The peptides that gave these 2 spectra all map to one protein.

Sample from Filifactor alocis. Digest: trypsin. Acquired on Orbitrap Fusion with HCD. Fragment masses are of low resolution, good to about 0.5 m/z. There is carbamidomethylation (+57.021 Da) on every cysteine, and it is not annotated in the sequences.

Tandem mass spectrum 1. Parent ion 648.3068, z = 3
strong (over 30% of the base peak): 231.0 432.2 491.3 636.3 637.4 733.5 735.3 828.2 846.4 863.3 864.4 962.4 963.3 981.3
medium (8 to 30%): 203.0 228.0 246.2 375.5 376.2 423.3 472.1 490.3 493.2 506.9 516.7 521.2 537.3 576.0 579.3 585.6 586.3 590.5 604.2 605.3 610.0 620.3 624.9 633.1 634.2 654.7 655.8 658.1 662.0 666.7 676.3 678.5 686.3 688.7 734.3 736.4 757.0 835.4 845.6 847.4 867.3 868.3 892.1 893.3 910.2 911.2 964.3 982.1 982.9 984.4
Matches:
1. TEETDGYNAVQVGFGEVK (confidence 99%)
Labelled peaks: y2 246.2, y4 432.2, y5 579.3, y6 636.3, y7 735.3, y8 863.3, y9 962.4, b2 231.0, b6 633.1, b8 910.2, b9 981.3, b9++ 491.3, b12++ 654.7, b9-H2O 963.3, a2 203.0, y6 isotope 637.4, y7 isotope 736.4, y8 isotope 864.4, b8 isotope 911.2, b9-H2O isotope 964.3

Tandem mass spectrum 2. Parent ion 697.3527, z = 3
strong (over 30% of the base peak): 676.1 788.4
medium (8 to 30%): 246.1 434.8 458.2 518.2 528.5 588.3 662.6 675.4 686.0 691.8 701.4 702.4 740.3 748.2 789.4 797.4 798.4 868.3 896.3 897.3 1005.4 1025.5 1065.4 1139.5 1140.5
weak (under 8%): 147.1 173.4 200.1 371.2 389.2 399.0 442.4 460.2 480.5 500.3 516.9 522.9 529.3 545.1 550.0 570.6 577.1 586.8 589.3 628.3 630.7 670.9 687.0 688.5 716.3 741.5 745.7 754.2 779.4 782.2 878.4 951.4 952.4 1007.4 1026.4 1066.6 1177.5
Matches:
1. ELRPEDGVENYSLAQEIK (confidence 99%)
Labelled peaks: y1 147.1, y3 389.2, y5 588.3, y6 701.4, y7 788.4, y8 951.4, y9 1065.4, y12++ 676.1, b3++ 200.1, b6 740.3, b7 797.4, b8 896.3, b9 1025.5, b10 1139.5, y4-NH3 500.3, b7-H2O 779.4, b8-H2O 878.4, b9-H2O 1007.4, a8 868.3, y5 isotope 589.3, y6 isotope 702.4, y7 isotope 789.4, b7 isotope 798.4, b9 isotope 1026.4, b10 isotope 1140.5

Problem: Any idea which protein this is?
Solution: Large ribosomal subunit protein uL3 (rplC, D6GQ72).

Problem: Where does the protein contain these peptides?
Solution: TEETDGYNAVQVGFGEVK (39-56), ELRPEDGVENYSLAQEIK (81-98).

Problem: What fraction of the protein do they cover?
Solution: 36/210 residues (17%).